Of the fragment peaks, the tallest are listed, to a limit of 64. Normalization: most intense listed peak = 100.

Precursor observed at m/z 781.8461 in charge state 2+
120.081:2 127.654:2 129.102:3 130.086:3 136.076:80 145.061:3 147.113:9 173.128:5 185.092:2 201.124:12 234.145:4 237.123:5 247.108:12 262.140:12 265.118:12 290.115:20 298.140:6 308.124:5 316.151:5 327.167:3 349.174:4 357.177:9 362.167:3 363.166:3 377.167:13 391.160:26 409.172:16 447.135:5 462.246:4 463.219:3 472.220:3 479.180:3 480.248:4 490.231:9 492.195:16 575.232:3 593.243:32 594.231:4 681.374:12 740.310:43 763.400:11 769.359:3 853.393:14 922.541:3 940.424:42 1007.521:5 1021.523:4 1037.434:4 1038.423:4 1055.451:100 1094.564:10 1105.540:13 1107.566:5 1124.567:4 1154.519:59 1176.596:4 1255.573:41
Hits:
1. GSYTVN(+0.98)SLFTDDDK (high, 99%)
Chemical formula: C67H99N15O28 | Matched intensity: 84% | Bond coverage: 12 of 13 | From protein: Rho GDP-dissociation inhibitor 3 (LOC113492206, A0A7E5VAQ9) | Location: 172-185 | Organism: Trichoplusia ni
Fragment ions: immonium F 120.081, y1-H2O 129.102, y1-NH3 130.086, immonium Y 136.076, b2 145.061, y1 147.113, internal TV-CO 173.128, internal TV 201.124, internal YT-CO 237.123, internal YT-H2O 247.108, y2 262.140, internal YT 265.118, b3-H2O 290.115, internal TVN(+0.98)-H2O 298.140, b3 308.124, internal TVN(+0.98) 316.151, y3 377.167, b4-H2O 391.160, b4 409.172, internal TDDD 447.135, internal N(+0.98)SLF 463.219, internal FTDD 479.180, b5-H2O 490.231, y4 492.195, y5-H2O 575.232, y5 593.243, y6 740.310, y7 853.393, y8 940.424, y9-H2O 1037.434, y9-NH3 1038.423, y9 1055.451, y10 1154.519, y11 1255.573

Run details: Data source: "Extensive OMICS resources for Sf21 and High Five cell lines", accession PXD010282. Species in the dataset: Spodoptera frugiperda and Trichoplusia ni. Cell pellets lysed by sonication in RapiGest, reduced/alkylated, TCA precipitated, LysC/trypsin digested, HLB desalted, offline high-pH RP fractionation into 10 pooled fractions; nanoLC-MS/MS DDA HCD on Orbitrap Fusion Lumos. Sample conditions: strain: High Five; material: cells; extract: tryptic peptides, high pH reversed-phase prefractionated; method: MaxQuant Andromeda peak list, HCD FTMS. Cleaved with trypsin. Note that fragments of known charge are reported as if singly charged.